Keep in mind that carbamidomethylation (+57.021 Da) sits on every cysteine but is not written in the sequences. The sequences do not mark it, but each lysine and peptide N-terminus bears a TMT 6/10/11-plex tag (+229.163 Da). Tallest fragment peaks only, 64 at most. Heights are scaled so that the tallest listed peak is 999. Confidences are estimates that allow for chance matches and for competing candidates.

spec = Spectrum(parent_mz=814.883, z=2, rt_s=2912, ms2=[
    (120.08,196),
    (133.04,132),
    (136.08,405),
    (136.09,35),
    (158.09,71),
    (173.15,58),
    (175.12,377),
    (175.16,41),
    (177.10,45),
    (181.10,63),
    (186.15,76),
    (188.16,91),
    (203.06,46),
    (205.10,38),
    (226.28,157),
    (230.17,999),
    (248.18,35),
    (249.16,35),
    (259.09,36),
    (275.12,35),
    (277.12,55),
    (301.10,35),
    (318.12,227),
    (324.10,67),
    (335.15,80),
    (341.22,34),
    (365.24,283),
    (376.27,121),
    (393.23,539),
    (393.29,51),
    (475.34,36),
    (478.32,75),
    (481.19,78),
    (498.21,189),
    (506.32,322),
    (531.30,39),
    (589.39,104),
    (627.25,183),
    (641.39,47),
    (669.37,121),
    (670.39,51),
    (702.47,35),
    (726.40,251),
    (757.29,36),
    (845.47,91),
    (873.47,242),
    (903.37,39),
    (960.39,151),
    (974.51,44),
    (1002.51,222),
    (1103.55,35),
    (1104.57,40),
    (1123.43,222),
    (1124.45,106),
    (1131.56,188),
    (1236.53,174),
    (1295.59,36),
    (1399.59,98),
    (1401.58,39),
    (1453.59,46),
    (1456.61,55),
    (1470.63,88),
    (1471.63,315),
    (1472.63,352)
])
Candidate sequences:
1. YLYGFEEYCR [very strong]
Mods: only the fixed ones | Molecular formula: C73[13C]4H106N15[15N]O21S | Monoisotopic mass: 1627.7544 Da | Share of listed intensity explained: 72%
Identified fragments: Imm-F (120.08), Imm-C(cam) (133.04), Imm-Y (136.08), y1-17 (158.09), y1 (175.12), int GF-28 (177.10), int GF (205.10), tag ion (230.17), int EE (259.09), int FE (277.12), y2-17 (318.12), int YC (324.10), y2 (335.15), a1 (365.24), b1 (393.23), a2 (478.32), y3-17 (481.19), y3 (498.21), b2 (506.32), y4 (627.25), a3 (641.39), b3 (669.37), b4 (726.40), a5 (845.47), b5 (873.47), y6 (903.37), y7 (960.39), b6 (1002.51), a7 (1103.55), y8 (1123.43), b7 (1131.56), y9 (1236.53)

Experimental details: This one is from Homo sapiens. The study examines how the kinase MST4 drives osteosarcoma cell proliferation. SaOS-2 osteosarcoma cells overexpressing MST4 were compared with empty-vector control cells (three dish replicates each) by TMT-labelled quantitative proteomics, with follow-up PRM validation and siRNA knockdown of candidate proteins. Sample conditions: strain: SaOS-2; material: osteosarcoma cells; tmt mix: MST4 overexpression and empty vector control, three replicates each. Proteolysis: trypsin. Instrument: Orbitrap Fusion; fragmentation: HCD.